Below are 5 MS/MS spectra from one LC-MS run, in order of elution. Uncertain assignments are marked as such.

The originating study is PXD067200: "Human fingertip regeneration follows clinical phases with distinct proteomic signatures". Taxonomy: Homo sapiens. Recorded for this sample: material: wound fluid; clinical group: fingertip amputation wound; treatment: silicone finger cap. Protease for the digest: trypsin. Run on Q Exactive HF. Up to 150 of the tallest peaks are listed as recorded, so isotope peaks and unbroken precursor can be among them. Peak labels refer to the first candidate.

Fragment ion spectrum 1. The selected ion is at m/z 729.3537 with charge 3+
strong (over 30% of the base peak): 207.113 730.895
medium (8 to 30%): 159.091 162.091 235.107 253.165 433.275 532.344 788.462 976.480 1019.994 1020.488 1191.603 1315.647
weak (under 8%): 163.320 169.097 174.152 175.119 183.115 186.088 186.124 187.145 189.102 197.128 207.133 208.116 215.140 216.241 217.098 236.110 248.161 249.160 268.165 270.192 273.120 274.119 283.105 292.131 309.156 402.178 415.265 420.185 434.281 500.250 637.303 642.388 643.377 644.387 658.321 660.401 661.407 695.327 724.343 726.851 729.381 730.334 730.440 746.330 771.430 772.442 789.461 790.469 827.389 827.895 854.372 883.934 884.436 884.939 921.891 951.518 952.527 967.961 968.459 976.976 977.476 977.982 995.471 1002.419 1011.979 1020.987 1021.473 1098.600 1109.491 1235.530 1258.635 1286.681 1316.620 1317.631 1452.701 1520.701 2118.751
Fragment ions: 207.113: a2, 235.107: b2, 433.275: y3, 532.344: y4, 976.480: y16^2+, 1315.647: y10, 1019.994: y17^2+, 788.462: y6, 1020.488: y17^2+ isotope, 976.976: y16^2+ isotope, 977.476: y16^2+ 2nd isotope, 660.401: y5, 951.518: y7, 273.120: SGQ internal, 248.161: y2, 1020.987: y17^2+ 2nd isotope, 420.185: b4, 771.430: y6-NH3, 186.088: GQ internal, 952.527: y7 isotope, 643.377: y5-NH3, 827.389: y13^2+, 883.934: y14^2+, 274.119: b3-H2O, 884.436: y14^2+ isotope, 217.098: b2-H2O, 208.116: a2 isotope, 434.281: y3 isotope, 789.461: y6 isotope, 1452.701: y11, 967.961: y16-NH3^2+, 292.131: b3, 661.407: y5 isotope, 1098.600: y8, 1011.979: b17-NH3^2+, 827.895: y13^2+ isotope, 1258.635: y9, 726.851: y11^2+, 977.982: y16^2+ 3rd isotope, 1235.530: b11, 236.110: b2 isotope, 884.939: y14^2+ 2nd isotope, 968.459: y16-NH3^2+ isotope, 415.265: y3-H2O, 658.321: y10^2+, 854.372: b8-NH3, 642.388: y5-H2O, 790.469: y6 2nd isotope, 402.178: b4-H2O
Sequences that fit:
1. FSGQLNSHGC[Carbamidomethyl]FYQQVK[Carbamidomethyl]TK [fairly high, 90%]
Modified residues: carbamidomethylation on C10 and carbamidomethylation on K16 | Source protein: Alpha-2-macroglobulin (A2M, P01023) | Order not shown by the fragments: N6-S7, T17-K18

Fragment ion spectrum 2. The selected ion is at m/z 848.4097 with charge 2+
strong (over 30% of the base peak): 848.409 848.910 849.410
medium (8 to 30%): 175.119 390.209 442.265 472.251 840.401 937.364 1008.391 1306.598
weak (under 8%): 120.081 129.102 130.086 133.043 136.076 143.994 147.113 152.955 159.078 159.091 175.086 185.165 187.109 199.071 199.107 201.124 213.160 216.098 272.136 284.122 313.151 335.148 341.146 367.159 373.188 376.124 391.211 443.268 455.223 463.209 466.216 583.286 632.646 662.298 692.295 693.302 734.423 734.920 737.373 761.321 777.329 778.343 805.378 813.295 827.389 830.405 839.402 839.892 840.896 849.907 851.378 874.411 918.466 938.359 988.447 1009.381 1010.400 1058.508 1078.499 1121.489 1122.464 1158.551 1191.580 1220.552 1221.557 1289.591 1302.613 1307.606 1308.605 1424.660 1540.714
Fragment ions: 848.409: p^2+, 848.910: p^2+ isotope, 849.410: p^2+ 2nd isotope, 390.209: y3, 175.119: y1, 840.401: p-NH3^2+ isotope, 1306.598: b10, 839.892: p-NH3^2+, 1307.606: b10 isotope, 849.907: p^2+ 3rd isotope, 272.136: b2, 136.076: immonium Y, 840.896: p-NH3^2+ 2nd isotope, 692.295: b5, 874.411: y7-NH3, 778.343: y6, 918.466: b7, 805.378: b6, 1191.580: b9, 1289.591: b10-NH3, 133.043: immonium C(cam), 391.211: y3 isotope, 1424.660: y11, 1308.605: b10 2nd isotope, 761.321: y6-NH3, 1078.499: b8, 839.402: p-H2O^2+, 373.188: y3-NH3, 693.302: b5 isotope
Sequences that fit:
1. RDQYELLC[Carbamidomethyl]LDNTR [high, 99%]
Modified residues: carbamidomethylation on C8 | Source protein: Serotransferrin (TF, P02787) | Order not shown by the fragments: R1-D2, Q3-E5, N11-T12

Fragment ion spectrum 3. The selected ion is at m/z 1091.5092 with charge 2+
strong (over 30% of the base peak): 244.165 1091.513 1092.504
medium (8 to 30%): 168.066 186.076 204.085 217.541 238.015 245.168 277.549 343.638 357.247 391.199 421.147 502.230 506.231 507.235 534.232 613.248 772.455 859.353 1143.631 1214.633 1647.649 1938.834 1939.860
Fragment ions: 244.165: y2, 1143.631: y10, 1938.834: b17, 357.247: y3, 502.230: b5-H2O, 1214.633: y11, 391.199: b4, 245.168: y2 isotope
Sequences that fit:
1. AAFTEC[Carbamidomethyl]C[Carbamidomethyl]QAADK[Carbamidomethyl]AAC[Carbamidomethyl]LLPK [very low, 35%]
2. AAFTEC[Carbamidomethyl]C[Carbamidomethyl]QAAD[Carbamidomethyl]KAAC[Carbamidomethyl]LLPK [very low, 5%]

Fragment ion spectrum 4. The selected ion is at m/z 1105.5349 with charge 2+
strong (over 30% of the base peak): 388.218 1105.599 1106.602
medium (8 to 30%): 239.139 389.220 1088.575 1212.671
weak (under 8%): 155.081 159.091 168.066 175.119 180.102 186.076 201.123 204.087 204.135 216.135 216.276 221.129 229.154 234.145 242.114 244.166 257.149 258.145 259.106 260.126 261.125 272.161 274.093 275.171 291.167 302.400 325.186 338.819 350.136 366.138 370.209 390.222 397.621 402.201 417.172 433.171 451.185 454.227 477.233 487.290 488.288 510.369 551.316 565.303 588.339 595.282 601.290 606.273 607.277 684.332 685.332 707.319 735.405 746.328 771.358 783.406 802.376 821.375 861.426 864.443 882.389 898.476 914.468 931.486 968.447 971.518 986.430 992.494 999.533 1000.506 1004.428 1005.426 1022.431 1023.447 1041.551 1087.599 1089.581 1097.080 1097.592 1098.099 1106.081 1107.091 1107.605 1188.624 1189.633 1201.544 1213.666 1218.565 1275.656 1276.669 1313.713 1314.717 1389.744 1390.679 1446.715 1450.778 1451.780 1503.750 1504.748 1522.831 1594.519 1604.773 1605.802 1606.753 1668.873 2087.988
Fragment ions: 388.218: y4, 389.220: y4 isotope, 239.139: b2-H2O, 1188.624: y11, 487.290: y5, 1022.431: b10, 370.209: y4-H2O, 1189.633: y11 isotope, 234.145: y2, 291.167: y3, 1503.750: y15, 257.149: b2, 1604.773: y16, 735.405: y7, 1276.669: y12 isotope, 350.136: YGE internal, 588.339: y6, 242.114: PGS internal, 201.123: TV internal, 606.273: b5, 477.233: b4, 451.185: TYGE internal, 454.227: PVQE internal, 992.494: y9, 707.319: b6, 1446.715: y14, 390.222: y4 2nd isotope, 864.443: y8, 1275.656: y12, 1004.428: b10-H2O, 402.201: b3-H2O, 1005.426: b10-H2O isotope, 1504.748: y15 isotope, 821.375: b8, 229.154: a2, 1218.565: b12, 1201.544: b12-NH3, 155.081: PG internal, 607.277: b5 isotope, 325.186: PVQ internal, 216.135: y2-H2O, 746.328: b7-H2O, 968.447: y19-H2O^2+
Sequences that fit:
1. [Acetyl]-ITYGETGGNSPVQEFTVPGSK [fairly high, 85%]
Modified residues: acetylation on the N-terminus | Source protein: Fibronectin (FN1, P02751) | Order not shown by the fragments: I1-T2, Y3-G4, P11-V12, S20-K21

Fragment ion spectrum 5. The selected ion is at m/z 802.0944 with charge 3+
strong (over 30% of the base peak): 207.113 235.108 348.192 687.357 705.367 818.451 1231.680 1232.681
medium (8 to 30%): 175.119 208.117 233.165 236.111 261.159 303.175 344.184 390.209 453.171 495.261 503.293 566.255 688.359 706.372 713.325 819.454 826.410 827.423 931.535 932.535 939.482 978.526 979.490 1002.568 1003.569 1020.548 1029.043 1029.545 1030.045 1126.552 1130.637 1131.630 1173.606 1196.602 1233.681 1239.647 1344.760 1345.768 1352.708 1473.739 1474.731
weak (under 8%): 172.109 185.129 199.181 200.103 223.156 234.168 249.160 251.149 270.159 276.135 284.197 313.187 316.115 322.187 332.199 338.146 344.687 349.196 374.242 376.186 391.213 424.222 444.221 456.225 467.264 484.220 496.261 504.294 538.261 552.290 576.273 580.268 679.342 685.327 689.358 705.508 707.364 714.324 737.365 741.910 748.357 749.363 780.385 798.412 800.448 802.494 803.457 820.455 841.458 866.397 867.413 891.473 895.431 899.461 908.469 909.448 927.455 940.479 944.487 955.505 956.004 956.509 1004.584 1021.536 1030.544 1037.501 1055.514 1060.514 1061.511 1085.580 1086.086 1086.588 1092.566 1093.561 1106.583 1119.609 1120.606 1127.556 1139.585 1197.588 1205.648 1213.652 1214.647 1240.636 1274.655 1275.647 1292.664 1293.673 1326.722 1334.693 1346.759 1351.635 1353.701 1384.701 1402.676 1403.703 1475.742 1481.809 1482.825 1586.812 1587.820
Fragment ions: 235.108: b2, 207.113: a2, 705.367: y5, 687.357: y5-H2O, 1231.680: y10, 818.451: y6, 348.192: b3, 1232.681: y10 isotope, 503.293: y4, 706.372: y5 isotope, 390.209: y3, 1344.760: y11, 688.359: y5-H2O isotope, 819.454: y6 isotope, 931.535: y7, 1002.568: y8, 233.165: IF-CO internal, 1345.768: y11 isotope, 175.119: y1, 261.159: IF internal, 1473.739: b13, 236.111: b2 isotope, 1029.545: y17^2+ isotope, 1030.045: y17^2+ 2nd isotope, 932.535: y7 isotope, 344.184: y5-H2O^2+, 1130.637: y9, 1233.681: y10 2nd isotope, 453.171: DEAH internal, 1474.731: b13 isotope, 495.261: b4, 1029.043: y17^2+, 1003.569: y8 isotope, 1173.606: b10, 303.175: y2, 208.117: a2 isotope, 1481.809: y12, 956.004: y16^2+ isotope, 1586.812: b14, 349.196: b3 isotope, 955.505: y16^2+, 185.129: AL internal, 504.294: y4 isotope, 1587.820: b14 isotope, 1482.825: y12 isotope, 1085.580: y18^2+, 1106.583: b19-H2O^2+, 689.358: y5-H2O 2nd isotope, 1086.086: y18^2+ isotope, 313.187: QAL internal, 1213.652: y10-H2O, 316.115: DEA internal, 820.455: y6 2nd isotope, 800.448: y6-H2O, 1214.647: y10-H2O isotope, 1274.655: b11, 251.149: HI internal, 223.156: HI-CO internal, 1475.742: b13 2nd isotope, 467.264: a4, 376.186: FID internal, 1086.588: y18^2+ 2nd isotope, 1060.514: b9, 200.103: QA internal, 1061.511: b9 isotope, 737.365: b13^2+, 1030.544: y17^2+ 3rd isotope, 496.261: b4 isotope, 374.242: IFI internal, 338.146: EAH internal, 424.222: YIF internal, 956.509: y16^2+ 2nd isotope, 391.213: y3 isotope, 1384.701: b12-H2O, 344.687: y5-H2O^2+ isotope, 1275.647: b11 isotope, 172.109: QA-CO internal, 234.168: IF-CO internal isotope, 841.458: y14^2+, 322.187: AHI internal
Sequences that fit:
1. AYIFIDEAHITQALIW[Oxidation]LSQR [medium, 75%]